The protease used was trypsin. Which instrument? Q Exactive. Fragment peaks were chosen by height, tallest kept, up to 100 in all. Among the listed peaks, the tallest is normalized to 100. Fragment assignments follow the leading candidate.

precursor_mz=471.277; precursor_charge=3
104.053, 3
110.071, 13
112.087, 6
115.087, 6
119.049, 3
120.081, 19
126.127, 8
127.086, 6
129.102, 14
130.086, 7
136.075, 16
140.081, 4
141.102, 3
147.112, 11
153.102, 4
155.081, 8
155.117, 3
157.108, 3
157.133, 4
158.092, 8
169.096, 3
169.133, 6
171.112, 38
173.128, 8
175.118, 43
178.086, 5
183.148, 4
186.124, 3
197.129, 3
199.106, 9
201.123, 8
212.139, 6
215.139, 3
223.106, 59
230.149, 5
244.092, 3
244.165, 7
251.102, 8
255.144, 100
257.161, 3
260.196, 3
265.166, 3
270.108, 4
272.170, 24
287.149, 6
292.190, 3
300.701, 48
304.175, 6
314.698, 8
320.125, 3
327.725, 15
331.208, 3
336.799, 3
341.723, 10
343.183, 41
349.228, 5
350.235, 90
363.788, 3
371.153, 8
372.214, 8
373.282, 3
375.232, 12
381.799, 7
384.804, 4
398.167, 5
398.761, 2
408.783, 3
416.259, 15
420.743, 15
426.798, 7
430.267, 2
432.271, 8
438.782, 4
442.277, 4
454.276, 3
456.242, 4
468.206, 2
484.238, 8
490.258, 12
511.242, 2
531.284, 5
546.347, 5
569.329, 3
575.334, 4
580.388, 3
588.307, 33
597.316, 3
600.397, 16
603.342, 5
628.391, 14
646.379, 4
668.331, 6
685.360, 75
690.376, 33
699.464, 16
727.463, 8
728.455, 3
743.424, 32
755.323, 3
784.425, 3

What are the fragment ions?
685.360 (y6), 175.118 (y1), 343.183 (y6++), 588.307 (y5), 120.081 (F immonium), 600.397 (a5), 699.464 (a6), 416.259 (y3), 628.391 (b5), 727.463 (b6), 432.271 (b3), 158.092 (y1-NH3), 314.698 (b5++), 112.087 (R-NH3 immonium), 287.149 (b2-NH3), 668.331 (y6-NH3), 304.175 (b2), 531.284 (y4), 398.167 (internal PGDQ), 270.108 (internal PGD), 784.425 (y7), 157.108 (y1-H2O), 265.166 (b4++)

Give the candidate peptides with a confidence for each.
FRKPVVPGDQLR
Certainty: high
Probable co-eluting peptide: TPPASDLLK/2 at m/z 471.26, with 147.112 (y1), 199.106 (b2), 260.196 (y2), 373.282 (y3), 575.334 (y5), 646.379 (y6), 743.424 (y7)